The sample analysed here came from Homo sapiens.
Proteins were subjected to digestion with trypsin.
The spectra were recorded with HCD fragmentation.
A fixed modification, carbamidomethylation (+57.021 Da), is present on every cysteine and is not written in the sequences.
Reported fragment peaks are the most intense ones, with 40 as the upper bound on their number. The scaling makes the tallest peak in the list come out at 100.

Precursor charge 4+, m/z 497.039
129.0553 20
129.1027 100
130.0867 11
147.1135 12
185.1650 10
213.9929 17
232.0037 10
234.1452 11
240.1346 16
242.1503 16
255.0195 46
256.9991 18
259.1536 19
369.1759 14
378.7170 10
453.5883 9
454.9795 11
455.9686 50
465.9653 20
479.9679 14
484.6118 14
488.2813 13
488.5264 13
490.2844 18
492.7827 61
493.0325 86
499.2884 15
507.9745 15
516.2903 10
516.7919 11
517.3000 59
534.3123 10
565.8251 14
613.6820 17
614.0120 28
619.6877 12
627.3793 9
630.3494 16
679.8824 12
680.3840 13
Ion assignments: y1-H2O (129.1027); y1-NH3 (130.0867); y1 (147.1135); y2 (234.1452); b2-NH3 (240.1346); y5²⁺ (259.1536); b3-NH3 (369.1759); y7-H2O²⁺ (378.7170); y12³⁺ (453.5883); b12³⁺ (490.2844); precursor-NH3⁴⁺ (492.7827); precursor-NH3⁴⁺ isotope (493.0325); b4 (499.2884); y9²⁺ (516.2903); y9²⁺ isotope (516.7919); y5 (517.3000); y10²⁺ (565.8251); b16³⁺ (613.6820); b16³⁺ isotope (614.0120); y16³⁺ (619.6877); b5 (627.3793); y11²⁺ (630.3494); y12²⁺ (679.8824); y12²⁺ isotope (680.3840)
Peptide matches:
1. KQEIKVEVKEEKPSVSK [0.99]
Elemental formula: C87H153N23O29
Share of listed intensity explained: 66%
From protein: Band 4.1-like protein 2 (EPB41L2, O43491)
Position in protein: 136-152
Species: Homo sapiens
Observed mass: 1984.127 Da
Order not shown by the fragments: Q2-I4, K9-K12, P13-V15